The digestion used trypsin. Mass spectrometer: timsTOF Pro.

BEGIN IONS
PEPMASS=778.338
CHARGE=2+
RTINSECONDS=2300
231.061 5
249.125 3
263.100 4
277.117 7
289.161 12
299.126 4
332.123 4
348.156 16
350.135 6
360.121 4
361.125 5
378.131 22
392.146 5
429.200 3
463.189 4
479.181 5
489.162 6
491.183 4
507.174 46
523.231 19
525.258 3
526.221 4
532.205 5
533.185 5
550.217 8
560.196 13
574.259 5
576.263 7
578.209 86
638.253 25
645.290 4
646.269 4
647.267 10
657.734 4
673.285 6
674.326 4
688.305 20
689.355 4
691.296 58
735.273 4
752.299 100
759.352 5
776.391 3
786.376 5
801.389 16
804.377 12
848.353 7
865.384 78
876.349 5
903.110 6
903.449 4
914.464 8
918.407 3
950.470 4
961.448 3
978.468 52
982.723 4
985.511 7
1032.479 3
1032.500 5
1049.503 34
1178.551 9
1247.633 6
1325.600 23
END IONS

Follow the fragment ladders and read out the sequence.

The neutral mass of the precursor (m/z 778.338, 2+) is 1554.661 Da.

The y-ion series, read from the C-terminus, with a start of 19.018 (water plus a proton):
y 289.161: +270.143 = perhaps N + R (order unknown)
y 523.231: +234.070 = perhaps M(+15.99) + S (order unknown)
y 638.253: +115.022 = D
y 752.299: +114.046 = N
y 865.384: +113.085 = L/I
y 978.468: +113.084 = L/I
y 1049.503: +71.035 = A
y 1178.551: +129.048 = E
y 1325.600: +147.049 = F
What remains between the final y ion and the whole peptide (MH+)? 230.07 = possibly D + D

b fragments, read from the N-terminus, starting with one proton (1.007):
b2 231.061: +230.054 = possibly D + D
b3 378.131: +147.070 = F
b4 507.174: +129.043 = E
b5 578.209: +71.035 = A
b6 691.296: +113.087 = L/I
b7 804.377: +113.081 = L/I
b8 918.407: +114.030 = N

Partial sequence: <gap 230.054>FEALLND<gap 234.070><gap 270.143>. Each L may be isoleucine.

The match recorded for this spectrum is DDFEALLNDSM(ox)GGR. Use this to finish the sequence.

DD weighs 230.054, for the gap of 230.054.
SM(ox) weighs 234.067, for the gap of 234.070.
GGR weighs 270.144, for the gap of 270.143.
Calculated mass 1554.662 Da; observed 1554.661 Da.

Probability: 99%
Explained peaks:
231.061  b2
249.125  int(FE-CO)
277.117  int(FE)
289.161  y3
348.156  int(FEA)
350.135  a3
360.121  b3-H2O
378.131  b3
392.146  int(DFE)
479.181  a4
489.162  b4-H2O
507.174  b4
523.231  y5
525.258  y10 2+
550.217  a5
560.196  b5-H2O
574.259  y6-CH4SO
578.209  b5
638.253  y6
673.285  b6-H2O
688.305  y7-CH4SO
691.296  b6
735.273  y7-NH3
752.299  y7
786.376  b7-H2O
801.389  y8-CH4SO
804.377  b7
848.353  y8-NH3
865.384  y8
914.464  y9-CH4SO
918.407  b8
961.448  y9-NH3
978.468  y9
985.511  y10-CH4SO
1032.479  y10-NH3
1049.503  y10
1178.551  y11
1325.600  y12